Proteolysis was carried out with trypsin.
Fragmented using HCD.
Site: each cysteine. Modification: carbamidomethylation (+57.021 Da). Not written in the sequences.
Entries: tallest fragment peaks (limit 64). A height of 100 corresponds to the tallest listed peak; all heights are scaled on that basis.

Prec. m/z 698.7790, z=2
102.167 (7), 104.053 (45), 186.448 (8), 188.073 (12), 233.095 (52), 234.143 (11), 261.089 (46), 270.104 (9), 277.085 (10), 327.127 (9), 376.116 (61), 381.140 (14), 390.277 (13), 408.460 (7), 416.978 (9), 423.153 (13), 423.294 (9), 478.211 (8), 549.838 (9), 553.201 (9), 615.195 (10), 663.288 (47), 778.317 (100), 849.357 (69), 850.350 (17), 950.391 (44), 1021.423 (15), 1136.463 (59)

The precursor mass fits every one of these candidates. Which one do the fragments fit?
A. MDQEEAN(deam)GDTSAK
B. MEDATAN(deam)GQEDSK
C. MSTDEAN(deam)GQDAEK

Best fit: B
b and y ions matched in the spectrum: 0 for A, 10 for B and 0 for C.

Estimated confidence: very high
Annotated peaks: 104.053 imm M | 233.095 a2+ | 234.143 y2+ | 261.089 b2+ | 376.116 b3+ | 478.211 y4+ | 663.288 y6+ | 778.317 y7+ | 849.357 y8+ | 950.391 y9+ | 1021.423 y10+ | 1136.463 y11+